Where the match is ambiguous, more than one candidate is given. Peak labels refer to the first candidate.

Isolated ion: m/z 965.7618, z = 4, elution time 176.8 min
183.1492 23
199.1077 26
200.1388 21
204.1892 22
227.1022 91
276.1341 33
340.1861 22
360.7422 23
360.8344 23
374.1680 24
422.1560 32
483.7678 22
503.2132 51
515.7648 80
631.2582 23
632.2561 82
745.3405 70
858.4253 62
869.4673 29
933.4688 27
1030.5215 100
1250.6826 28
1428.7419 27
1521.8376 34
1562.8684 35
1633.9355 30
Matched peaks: 933.47 y8, 1030.52 y9 +P, 515.76 y9^2+, 374.17 b3 +(-17.03)-QVY, 503.21 b4 +E, 632.26 b5 +E, 745.34 b6 +L, 858.43 b7 +L, 869.47 y8-CH4SO, 483.77 y9-CH4SO^2+, 199.11 internal PE-CO, 227.10 internal PE, 340.19 internal PEI, 422.16 internal YEE
Possible sequences:
1) (-17.03)-QVYEELLASGAIKPKPEIDEALLPELPPSVQEVM(+15.99)K (0.60)

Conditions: The sample material stems from Chlorobaculum tepidum TLS. Cleavage enzyme: trypsin. Fragmented by HCD.